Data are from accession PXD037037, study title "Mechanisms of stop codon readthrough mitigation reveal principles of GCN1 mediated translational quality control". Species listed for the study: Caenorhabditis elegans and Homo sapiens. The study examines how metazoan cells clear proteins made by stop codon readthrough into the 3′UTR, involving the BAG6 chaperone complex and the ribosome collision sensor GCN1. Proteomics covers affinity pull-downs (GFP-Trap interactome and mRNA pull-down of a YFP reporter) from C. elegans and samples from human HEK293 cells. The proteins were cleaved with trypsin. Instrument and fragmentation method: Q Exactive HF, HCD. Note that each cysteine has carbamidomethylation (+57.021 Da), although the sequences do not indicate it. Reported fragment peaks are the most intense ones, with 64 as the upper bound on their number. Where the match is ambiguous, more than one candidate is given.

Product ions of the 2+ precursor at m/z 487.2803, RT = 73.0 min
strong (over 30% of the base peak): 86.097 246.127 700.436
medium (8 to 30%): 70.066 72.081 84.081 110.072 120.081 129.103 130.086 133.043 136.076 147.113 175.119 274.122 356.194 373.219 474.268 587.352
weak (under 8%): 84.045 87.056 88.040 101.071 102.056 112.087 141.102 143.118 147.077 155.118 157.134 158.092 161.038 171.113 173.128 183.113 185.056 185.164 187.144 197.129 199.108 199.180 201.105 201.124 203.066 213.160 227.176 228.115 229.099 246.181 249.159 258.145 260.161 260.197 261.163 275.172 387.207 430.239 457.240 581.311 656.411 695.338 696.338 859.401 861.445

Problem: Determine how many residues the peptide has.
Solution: Its length is 8 residues.

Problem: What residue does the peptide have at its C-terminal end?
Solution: Arginine (R).

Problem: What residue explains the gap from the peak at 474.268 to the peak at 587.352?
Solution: The distance between the peaks is 113.084, which fits the residue mass of leucine or isoleucine (L/I), 113.084.

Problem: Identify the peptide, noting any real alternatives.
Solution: CIILTPTR (confidence 0.99)

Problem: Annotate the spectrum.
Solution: 175.119 -> y1; 373.219 -> y3; 474.268 -> y4; 587.352 -> y5; 700.436 -> y6; 274.122 -> b2; 387.207 -> b3; 158.092 -> y1-NH3; 356.194 -> y3-NH3; 457.240 -> y4-NH3; 133.043 -> a1; 246.127 -> a2; 171.113 -> internal TP-CO; 199.108 -> internal TP; 199.180 -> internal II-CO; 227.176 -> internal II; 70.066 -> Imm-P; 86.097 -> Imm-L/I; 112.087 -> Imm-R-NH3

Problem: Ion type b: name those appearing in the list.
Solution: b2 and b3.

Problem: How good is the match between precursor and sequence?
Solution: Against the calculated m/z of 487.2786, the error is +3.5 ppm.

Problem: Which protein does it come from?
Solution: ATP-dependent RNA helicase glh-1 (glh-1, P34689, Caenorhabditis elegans), residues 421 to 428 (not unique: other genes encoding it, 2).

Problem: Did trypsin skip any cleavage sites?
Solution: None.